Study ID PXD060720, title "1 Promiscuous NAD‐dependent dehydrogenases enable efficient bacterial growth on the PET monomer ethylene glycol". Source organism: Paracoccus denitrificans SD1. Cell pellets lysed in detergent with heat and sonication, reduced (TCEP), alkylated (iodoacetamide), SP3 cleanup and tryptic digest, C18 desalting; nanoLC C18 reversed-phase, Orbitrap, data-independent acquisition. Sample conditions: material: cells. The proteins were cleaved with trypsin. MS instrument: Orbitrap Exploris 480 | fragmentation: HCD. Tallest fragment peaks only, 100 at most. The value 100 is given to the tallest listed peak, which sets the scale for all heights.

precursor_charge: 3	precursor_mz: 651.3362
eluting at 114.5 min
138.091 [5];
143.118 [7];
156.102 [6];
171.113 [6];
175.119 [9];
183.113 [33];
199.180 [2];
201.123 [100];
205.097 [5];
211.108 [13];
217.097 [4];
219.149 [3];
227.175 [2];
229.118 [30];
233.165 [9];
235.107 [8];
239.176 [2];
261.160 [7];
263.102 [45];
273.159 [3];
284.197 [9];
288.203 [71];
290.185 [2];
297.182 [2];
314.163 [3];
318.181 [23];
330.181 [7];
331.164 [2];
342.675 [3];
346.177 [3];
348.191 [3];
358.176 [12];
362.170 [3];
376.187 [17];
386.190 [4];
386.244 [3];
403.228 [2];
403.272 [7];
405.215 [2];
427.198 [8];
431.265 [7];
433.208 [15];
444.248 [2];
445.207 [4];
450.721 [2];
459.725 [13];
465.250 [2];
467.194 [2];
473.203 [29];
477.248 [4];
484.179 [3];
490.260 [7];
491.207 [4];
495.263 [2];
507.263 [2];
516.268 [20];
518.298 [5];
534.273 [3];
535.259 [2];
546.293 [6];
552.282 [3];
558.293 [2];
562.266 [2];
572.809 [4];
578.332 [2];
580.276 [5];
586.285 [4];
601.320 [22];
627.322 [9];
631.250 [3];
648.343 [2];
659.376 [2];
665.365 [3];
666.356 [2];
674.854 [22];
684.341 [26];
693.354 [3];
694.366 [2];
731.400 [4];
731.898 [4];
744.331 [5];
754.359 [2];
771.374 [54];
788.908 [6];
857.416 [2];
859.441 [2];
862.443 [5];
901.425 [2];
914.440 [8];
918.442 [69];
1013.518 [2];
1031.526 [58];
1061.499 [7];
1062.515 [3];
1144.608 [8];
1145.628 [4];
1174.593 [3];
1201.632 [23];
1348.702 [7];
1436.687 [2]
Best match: EVFDLFGILFSGHSDLR [confident, 99%]
Mass error: +1.4 ppm; Intensity explained: 81%; Cleavages seen: 15 of 16; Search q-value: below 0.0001; Protein match: NADH-quinone oxidoreductase chain 5 (nqo5, P29917); Protein positions: 119-135; Neutral mass: 1950.987 Da
Peaks accounted for:
143.12: int GI-CO
171.11: int GI
175.12: y1
199.18: int IL-CO
201.12: a2
205.10: int FG
211.11: b2-H2O
217.10: int FS-H2O
227.18: int IL
229.12: b2
233.17: int LF-CO
235.11: int FS
261.16: int LF
263.10: int FD
284.20: int GIL
288.20: y2
314.16: y5^2+
318.18: int LFG
342.68: y6^2+
348.19: a3
358.18: b3-H2O
362.17: int VFD
376.19: b3
386.19: y7^2+
403.23: y3
405.22: int LFSG
431.27: int LFGI
433.21: int DLFG
450.72: y8-H2O^2+
459.73: y8^2+
473.20: b4-H2O
490.26: y4
507.26: y9-H2O^2+
516.27: y9^2+
572.81: y10^2+
586.29: b5-H2O
601.32: y11^2+
627.32: y5
674.85: y12^2+
684.34: y6
731.40: y13^2+
731.90: y13^2+ M+1
771.37: y7
788.91: y14^2+
862.44: y15^2+
918.44: y8
1013.52: y9-H2O
1031.53: y9
1144.61: y10
1201.63: y11
1348.70: y12